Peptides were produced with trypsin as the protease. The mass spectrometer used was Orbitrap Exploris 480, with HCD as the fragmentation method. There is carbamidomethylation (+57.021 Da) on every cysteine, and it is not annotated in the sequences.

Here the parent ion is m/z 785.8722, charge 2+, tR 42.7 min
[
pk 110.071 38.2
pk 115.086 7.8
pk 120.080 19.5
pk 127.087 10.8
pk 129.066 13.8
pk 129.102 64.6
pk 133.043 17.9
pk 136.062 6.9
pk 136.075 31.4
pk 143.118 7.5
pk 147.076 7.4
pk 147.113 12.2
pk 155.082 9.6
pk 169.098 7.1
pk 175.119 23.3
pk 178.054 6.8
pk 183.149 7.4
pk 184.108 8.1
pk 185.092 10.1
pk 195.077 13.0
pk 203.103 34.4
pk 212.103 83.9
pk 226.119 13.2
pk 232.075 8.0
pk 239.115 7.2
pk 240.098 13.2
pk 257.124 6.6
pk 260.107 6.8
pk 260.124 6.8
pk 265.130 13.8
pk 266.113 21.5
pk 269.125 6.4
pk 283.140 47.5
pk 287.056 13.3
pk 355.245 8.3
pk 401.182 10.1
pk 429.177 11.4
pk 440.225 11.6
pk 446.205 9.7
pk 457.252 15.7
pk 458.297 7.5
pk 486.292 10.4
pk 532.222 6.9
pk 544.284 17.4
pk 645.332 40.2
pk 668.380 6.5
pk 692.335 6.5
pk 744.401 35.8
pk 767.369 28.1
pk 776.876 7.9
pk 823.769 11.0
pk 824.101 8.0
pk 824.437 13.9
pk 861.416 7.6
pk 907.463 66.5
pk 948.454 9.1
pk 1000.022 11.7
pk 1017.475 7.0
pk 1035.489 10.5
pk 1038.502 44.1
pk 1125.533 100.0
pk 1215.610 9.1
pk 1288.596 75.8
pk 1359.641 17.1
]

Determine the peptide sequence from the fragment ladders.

Charge 2+ and m/z 785.8722 put the neutral mass of the precursor at 1569.730 Da.

Starting from water plus a proton (19.018), the y series reads from the C-terminus:
y1 175.119: +156.101 = R
y? 457.252: +282.133 = a gap, left open
y? 544.284: +87.032 = S
y? 645.332: +101.048 = T
y? 744.401: +99.069 = V
y? 907.463: +163.062 = Y
y? 1038.502: +131.039 = M
y? 1125.533: +87.031 = S
y? 1288.596: +163.063 = Y
y? 1359.641: +71.045 = A
Remaining mass between the last y ion and MH+: 211.10 = possibly N + P (order not shown)

b series (read from the N-terminus; start 1.007, a proton):
b2 212.103: +211.096 = possibly N + P (order not shown)
b3 283.140: +71.037 = A
b4 446.205: +163.065 = Y

That gives (211.096 Da)AYSMYVTS(282.133 Da)R; these steps do not settle the rest.

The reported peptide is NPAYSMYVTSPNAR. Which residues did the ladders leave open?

NP weighs 211.096, for the gap of 211.096.
PNA weighs 282.133, for the gap of 282.133.
Calculated mass 1569.725 Da; observed 1569.730 Da.

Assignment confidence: high
Ion assignments:
Y immonium 136.075
int PA 169.098
y(1) 175.119
a(2) 184.108
int SP 185.092
b(2)-NH3 195.077
b(2) 212.103
b(3)-H2O 265.130
b(3)-NH3 266.113
b(3) 283.140
b(4)-NH3 429.177
y(4)-NH3 440.225
b(4) 446.205
y(4) 457.252
y(5) 544.284
y(6) 645.332
y(7) 744.401
y(8) 907.463
y(9) 1038.502
y(10) 1125.533
y(11) 1288.596
y(12) 1359.641